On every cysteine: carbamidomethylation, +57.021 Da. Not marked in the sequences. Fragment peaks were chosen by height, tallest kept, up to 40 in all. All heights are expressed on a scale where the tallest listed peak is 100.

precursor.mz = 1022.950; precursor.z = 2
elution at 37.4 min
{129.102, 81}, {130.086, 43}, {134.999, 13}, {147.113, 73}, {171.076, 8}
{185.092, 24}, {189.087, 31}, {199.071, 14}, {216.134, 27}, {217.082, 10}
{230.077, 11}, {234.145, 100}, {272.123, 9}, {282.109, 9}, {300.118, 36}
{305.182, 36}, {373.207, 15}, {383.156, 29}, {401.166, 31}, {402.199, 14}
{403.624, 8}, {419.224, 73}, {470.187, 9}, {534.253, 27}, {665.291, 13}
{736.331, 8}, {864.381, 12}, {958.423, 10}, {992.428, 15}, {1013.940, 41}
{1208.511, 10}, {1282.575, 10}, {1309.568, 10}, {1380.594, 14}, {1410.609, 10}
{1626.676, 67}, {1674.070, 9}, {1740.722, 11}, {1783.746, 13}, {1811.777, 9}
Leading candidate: ESTTSEQSARMTAMDNASK - 0.99
Modifications: none
Formula: C78H133N25O35S2
Theoretical neutral mass: 2043.8837 Da
Intensity explained: 84%
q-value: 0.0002
Organism: Mus musculus
Order not shown by the fragments: T4-Q7, S8-M11
Fragment annotation:
147.113: y1
234.145: y2
305.182: y3
419.224: y4
534.253: y5
665.291: y6
736.331: y7
1282.575: y12
864.381: y16++
958.423: y18++
217.082: b2
1208.511: b11
1309.568: b12
1380.594: b13
1626.676: b15
1740.722: b16
1811.777: b17
129.102: y1-H2O
130.086: y1-NH3
216.134: y2-H2O
402.199: y4-NH3
199.071: b2-H2O
300.118: b3-H2O
401.166: b4-H2O
189.087: a2
1783.746: a17
1013.940: parent-H2O++
230.077: int DN

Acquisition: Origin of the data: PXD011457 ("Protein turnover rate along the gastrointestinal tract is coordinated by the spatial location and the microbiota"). Material from Mus musculus was analysed. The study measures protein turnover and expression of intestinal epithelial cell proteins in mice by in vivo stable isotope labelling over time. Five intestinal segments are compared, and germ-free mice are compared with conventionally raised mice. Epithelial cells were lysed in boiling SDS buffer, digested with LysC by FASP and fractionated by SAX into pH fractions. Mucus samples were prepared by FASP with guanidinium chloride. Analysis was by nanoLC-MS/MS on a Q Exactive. Recorded for this sample: fraction: SAX fraction pH 11. Precursors were fragmented using HCD.